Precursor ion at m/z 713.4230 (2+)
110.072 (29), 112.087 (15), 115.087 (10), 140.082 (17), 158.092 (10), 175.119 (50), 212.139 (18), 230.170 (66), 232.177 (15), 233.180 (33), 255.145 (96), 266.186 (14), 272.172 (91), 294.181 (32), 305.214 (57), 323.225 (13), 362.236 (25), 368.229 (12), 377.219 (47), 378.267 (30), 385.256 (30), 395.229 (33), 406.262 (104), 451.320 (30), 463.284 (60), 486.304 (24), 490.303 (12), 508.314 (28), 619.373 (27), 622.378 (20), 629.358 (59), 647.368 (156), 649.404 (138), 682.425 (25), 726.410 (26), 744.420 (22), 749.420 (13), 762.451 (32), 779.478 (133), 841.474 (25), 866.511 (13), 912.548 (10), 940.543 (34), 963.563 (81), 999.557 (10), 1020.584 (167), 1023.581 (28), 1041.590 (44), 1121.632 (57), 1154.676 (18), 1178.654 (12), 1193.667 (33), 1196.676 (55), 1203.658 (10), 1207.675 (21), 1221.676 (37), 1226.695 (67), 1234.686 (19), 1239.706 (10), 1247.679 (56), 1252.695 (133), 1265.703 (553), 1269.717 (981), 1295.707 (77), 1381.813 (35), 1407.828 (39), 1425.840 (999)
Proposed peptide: [+304.2071]-TGPSPPVTLPR [0.99]
Modified residues: a TMTpro tag on the N-terminus
Chemical formula: C58[13C]7H109N15[15N]2O18
Theoretical neutral mass: 1424.8312 Da
Precursor mass error: +0.2 ppm
Matched intensity: 49%
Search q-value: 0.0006
Species: Python bivittatus
Marked peaks: 1425.84 is precursor, 1020.58 is y10, 647.37 is b4, 779.48 is y7, 406.26 is b1, 255.15 is y2-NH3, 272.17 is y2, 963.56 is y9, 463.28 is b2, 629.36 is b4-H2O, 305.21 is intact tag, 175.12 is y1, 1041.59 is b8, 940.54 is b7, 395.23 is internal-PPVT, 762.45 is y7-NH3, 294.18 is internal-PPV, 378.27 is a1, 385.26 is y3, 508.31 is internal-PPVTL, 1023.58 is b8-H2O, 619.37 is a4, 726.41 is b5-H2O, 841.47 is b6, 682.43 is y6, 486.30 is y4, 744.42 is b5, 1154.68 is b9, 112.09 is imm R-NH3, 866.51 is y8, 368.23 is y3-NH3, 912.55 is a7, 158.09 is y1-NH3

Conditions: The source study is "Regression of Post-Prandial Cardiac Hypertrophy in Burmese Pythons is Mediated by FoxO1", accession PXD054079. Sample origin: Python bivittatus. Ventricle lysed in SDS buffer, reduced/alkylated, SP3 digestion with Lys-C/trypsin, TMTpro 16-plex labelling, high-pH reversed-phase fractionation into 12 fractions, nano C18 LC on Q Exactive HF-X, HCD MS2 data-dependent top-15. Conditions of this sample: material: heart ventricle tissue; mixed: pooled feeding timepoints (TMT multiplex). Proteolysis: trypsin. Instrument for these spectra: Q Exactive HF-X. Multiply charged fragments may be listed at their singly charged m/z, since the data were charge-deconvoluted.